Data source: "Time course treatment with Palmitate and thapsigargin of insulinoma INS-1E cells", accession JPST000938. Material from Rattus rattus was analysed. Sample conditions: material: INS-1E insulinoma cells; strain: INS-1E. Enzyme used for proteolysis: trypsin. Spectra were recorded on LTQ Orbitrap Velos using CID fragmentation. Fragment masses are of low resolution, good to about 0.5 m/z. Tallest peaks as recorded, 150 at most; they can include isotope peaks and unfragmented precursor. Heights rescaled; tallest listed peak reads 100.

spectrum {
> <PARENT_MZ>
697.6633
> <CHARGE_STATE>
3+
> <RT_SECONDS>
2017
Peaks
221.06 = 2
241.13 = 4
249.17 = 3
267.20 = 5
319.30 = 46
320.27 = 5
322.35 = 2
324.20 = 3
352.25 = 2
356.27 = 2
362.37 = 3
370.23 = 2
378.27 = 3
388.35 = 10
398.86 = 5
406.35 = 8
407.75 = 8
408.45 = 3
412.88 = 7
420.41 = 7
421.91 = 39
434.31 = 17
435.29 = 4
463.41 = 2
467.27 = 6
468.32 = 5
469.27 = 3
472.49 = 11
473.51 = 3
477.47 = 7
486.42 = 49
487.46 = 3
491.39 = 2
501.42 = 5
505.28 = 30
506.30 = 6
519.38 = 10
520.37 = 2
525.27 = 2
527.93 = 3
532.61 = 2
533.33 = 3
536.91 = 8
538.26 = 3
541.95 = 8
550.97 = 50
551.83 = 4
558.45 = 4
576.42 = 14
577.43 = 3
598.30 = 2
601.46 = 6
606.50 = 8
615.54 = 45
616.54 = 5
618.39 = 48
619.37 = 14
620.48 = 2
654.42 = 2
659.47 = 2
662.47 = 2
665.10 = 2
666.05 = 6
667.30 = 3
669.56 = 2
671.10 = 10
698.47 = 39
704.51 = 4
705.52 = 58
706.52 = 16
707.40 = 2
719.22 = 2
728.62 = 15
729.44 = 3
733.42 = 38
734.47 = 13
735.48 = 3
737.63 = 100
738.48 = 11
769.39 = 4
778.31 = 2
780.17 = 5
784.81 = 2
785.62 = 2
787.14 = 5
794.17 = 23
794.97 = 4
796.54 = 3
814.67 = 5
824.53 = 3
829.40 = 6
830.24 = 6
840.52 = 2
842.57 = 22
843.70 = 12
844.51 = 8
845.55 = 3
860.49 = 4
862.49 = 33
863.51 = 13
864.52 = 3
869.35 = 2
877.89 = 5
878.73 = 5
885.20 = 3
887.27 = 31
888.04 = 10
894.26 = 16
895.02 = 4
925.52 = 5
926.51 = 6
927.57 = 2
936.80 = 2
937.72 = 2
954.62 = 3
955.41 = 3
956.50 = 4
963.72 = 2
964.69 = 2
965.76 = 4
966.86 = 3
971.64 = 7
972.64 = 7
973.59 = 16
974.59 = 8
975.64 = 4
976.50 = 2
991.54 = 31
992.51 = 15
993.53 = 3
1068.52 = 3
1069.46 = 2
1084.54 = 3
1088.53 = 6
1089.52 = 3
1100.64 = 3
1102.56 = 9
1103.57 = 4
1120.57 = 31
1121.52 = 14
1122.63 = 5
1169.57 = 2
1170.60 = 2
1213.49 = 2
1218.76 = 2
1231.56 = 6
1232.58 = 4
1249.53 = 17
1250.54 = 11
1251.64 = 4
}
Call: [+304.2054]-TLGEHEEEEDLADSGR
Match probability: 99%
Modifications: an iTRAQ 8-plex tag on the N-terminus
Elemental formula: C78[13C]7H135N24[15N]O36
Bond coverage: 13 of 15
Neutral mass: 2089.968 Da
Residues the ladder does not order: S14-R16
Peak annotations: {"319.30": "y3+", "434.31": "y4+", "505.28": "y5+", "618.39": "y6+", "733.42": "y7+", "862.49": "y8+", "991.54": "y9+", "1120.57": "y10+", "1249.53": "y11+", "406.35": "b1+", "519.38": "b2+", "576.42": "b3+", "705.52": "b4+", "842.57": "b5+", "421.91": "b5++", "971.64": "b6+", "486.42": "b6++", "1100.64": "b7+", "550.97": "b7++", "615.54": "b8++", "737.63": "b10++", "794.17": "b11++", "887.27": "b13++", "1102.56": "y10-H2O+", "501.42": "b2-H2O+", "558.45": "b3-H2O+", "824.53": "b5-H2O+", "671.10": "b9-H2O++", "728.62": "b10-H2O++", "491.39": "a2+", "435.29": "y4+ 13C", "506.30": "y5+ 13C", "520.37": "b2+ 13C", "577.43": "b3+ 13C", "619.37": "y6+ 13C", "706.52": "b4+ 13C", "734.47": "y7+ 13C", "863.51": "y8+ 13C", "992.51": "y9+ 13C", "1121.52": "y10+ 13C", "1250.54": "y11+ 13C"}